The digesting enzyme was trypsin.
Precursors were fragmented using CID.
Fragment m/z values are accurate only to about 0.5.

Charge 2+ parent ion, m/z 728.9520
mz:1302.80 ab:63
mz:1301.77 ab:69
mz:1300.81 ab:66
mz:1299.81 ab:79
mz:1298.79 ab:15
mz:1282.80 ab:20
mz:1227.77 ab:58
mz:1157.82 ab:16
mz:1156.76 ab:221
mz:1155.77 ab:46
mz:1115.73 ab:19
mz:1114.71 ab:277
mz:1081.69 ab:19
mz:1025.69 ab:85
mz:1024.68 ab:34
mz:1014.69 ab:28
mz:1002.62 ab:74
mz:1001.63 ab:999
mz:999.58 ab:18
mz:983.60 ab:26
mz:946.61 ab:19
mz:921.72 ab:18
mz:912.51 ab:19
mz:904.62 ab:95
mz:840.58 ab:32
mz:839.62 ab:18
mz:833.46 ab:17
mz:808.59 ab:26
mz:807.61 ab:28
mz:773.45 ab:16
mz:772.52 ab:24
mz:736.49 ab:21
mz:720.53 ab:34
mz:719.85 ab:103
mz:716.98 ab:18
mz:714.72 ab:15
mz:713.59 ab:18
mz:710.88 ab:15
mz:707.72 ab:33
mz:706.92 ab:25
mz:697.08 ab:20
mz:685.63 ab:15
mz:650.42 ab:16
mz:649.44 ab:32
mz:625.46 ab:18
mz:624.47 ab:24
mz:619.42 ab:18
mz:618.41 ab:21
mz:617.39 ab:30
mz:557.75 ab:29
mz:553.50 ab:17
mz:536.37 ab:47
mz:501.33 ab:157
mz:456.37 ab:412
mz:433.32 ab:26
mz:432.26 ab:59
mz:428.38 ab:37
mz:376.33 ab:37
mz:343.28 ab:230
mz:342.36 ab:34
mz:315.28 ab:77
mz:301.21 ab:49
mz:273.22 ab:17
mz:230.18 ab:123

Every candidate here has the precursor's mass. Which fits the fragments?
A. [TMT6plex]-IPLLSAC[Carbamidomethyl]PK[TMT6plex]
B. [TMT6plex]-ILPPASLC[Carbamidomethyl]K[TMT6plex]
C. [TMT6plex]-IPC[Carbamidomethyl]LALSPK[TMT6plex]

Candidate B. Count the b and y ions that match: 7 for A, 16 for B and 6 for C.

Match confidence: 99%
Peak assignments:
ion	m/z
y7	1001.63
b2	456.37
y8	1114.71
b1	343.28
y7 2+	501.33
prec-H2O 2+	719.85
y6	904.62
a1	315.28
y7 M+1	1002.62
y2	536.37
y1	376.33
a2	428.38
y3	649.44
y5	807.61
y7-H2O	983.60
b6	808.59
y4	736.49
b8	1081.69
y8 M+1	1115.73